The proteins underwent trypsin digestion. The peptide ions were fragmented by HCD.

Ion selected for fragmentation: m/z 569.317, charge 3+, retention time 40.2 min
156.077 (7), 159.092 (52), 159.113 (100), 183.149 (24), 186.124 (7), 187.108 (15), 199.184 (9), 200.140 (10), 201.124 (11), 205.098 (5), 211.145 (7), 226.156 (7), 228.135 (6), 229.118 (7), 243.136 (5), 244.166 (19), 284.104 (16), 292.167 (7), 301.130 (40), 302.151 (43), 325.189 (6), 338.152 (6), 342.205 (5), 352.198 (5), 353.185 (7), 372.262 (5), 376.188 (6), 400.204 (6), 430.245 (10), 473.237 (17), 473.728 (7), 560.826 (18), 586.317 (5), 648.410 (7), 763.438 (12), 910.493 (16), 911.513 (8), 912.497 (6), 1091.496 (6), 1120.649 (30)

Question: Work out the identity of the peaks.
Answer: 244.166 y2; 372.262 y3; 648.410 y5; 763.438 y6; 1120.649 y9; 560.826 y9^2; 187.108 b2; 226.156 y2-18; 159.113 a2; 183.149 PI-28 internal; 201.124 DI-28 internal; 211.145 PI internal; 229.118 DI internal; 292.167 YK internal; 301.130 WN internal; 376.188 IFD internal; 159.092 Imm-W

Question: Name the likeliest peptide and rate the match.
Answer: SVWNVPIFDIYKPK, 99%

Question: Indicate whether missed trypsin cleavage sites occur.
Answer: There are none.

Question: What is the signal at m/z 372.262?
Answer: The signal at m/z 372.262 corresponds to y3, namely the last 3 residues (KPK), charge 1+.

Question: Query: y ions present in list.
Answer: y2, y3, y5, y6 and y9.